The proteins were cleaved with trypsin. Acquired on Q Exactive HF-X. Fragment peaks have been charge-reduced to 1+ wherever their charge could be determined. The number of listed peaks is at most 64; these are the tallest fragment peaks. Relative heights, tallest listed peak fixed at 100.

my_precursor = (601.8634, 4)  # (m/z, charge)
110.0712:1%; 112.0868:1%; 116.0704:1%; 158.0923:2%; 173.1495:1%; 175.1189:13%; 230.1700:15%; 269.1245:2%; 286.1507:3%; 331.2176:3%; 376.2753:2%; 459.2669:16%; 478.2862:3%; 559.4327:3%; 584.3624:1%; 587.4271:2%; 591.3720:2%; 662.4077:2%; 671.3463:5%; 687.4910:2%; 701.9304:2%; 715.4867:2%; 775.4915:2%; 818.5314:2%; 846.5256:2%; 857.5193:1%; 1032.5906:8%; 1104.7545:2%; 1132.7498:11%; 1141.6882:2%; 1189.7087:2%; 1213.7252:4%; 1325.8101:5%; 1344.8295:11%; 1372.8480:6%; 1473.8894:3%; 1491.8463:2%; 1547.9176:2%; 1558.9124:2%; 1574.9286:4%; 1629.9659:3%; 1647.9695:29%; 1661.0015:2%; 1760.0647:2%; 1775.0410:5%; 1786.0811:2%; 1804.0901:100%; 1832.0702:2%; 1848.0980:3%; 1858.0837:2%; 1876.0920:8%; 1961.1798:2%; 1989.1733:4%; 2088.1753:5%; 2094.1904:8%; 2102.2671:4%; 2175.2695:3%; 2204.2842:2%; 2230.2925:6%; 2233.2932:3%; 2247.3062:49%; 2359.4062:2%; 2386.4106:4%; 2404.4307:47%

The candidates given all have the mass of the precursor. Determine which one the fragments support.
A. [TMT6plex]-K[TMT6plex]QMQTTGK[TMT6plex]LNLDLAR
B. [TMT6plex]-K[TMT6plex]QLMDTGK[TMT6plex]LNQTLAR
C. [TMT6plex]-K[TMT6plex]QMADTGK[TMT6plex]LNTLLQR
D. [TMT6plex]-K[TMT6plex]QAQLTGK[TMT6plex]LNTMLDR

C fits best.

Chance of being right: 0.99
Annotated peaks: 175.1189 -> y1; 857.5193 -> y7; 1372.8480 -> y10; 1558.9124 -> y12; 587.4271 -> b1; 715.4867 -> b2; 846.5256 -> b3; 1032.5906 -> b5; 1547.9176 -> b8; 1661.0015 -> b9; 1775.0410 -> b10; 1876.0920 -> b11; 1989.1733 -> b12; 2102.2671 -> b13; 158.0923 -> y1-NH3; 286.1507 -> y2-NH3; 1858.0837 -> b11-H2O; 559.4327 -> a1; 687.4910 -> a2; 818.5314 -> a3; 1848.0980 -> a11; 1961.1798 -> a12; 2404.4307 -> prec; 112.0868 -> R-NH3 immonium; 230.1700 -> whole tag